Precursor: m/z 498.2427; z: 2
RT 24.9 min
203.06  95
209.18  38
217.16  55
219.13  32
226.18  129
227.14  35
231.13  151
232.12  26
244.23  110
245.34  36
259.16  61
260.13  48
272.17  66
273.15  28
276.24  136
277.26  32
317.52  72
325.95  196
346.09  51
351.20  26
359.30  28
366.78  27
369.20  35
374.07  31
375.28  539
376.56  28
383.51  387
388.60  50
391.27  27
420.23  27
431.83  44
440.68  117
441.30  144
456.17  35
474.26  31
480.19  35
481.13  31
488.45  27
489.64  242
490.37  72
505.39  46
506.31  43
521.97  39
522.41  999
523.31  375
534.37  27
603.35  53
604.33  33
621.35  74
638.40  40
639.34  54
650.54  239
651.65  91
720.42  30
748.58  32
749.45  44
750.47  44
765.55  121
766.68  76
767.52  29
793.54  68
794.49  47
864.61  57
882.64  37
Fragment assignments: 522.41 y4, 375.28 y3, 383.51 y6^2, 523.31 y4+i, 489.64 precursor-H2O^2, 650.54 y5, 325.95 y5^2, 231.13 b2, 276.24 y2, 765.55 y6, 440.68 y7^2, 203.06 a2, 651.65 y5+i, 766.68 y6+i, 621.35 b5, 603.35 b5-H2O, 346.09 b3, 505.39 y4-NH3, 456.17 b4-H2O, 474.26 b4, 720.42 b6
Match: DDDKFVTR, confident, 99%
Modified residues: none | Molecular formula: C42H66N12O16 | Monoisotopic mass: 994.4720 Da | Precursor error: -1.1 ppm | Share of listed intensity explained: 67% | Backbone bonds with an ion: 6 of 7 | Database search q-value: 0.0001 | Measured neutral mass: 994.471 Da

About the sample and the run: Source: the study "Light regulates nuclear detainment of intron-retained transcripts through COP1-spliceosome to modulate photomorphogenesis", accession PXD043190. Biological source: Arabidopsis thaliana. The study asks how light and the E3 ligase COP1 control intron retention and nuclear detainment of intron-retained transcripts through the spliceosome during Arabidopsis seedling photomorphogenesis. For this proteomics part, tagged dominant cop1-6 suppressor proteins (DCS1–DCS6) were immunoprecipitated from overexpression lines, and co-purified proteins were identified to define the DCS interactomes and their links to the spliceosome. Sample details: genotype: DCS4 overexpression (Flag tag); treatment: immunoprecipitation bait DCS4 (Flag tag). Digestion of the proteins employed trypsin. Tandem mass spectra were obtained on Orbitrap Fusion by means of HCD fragmentation. Fragment m/z values are accurate only to about 0.5.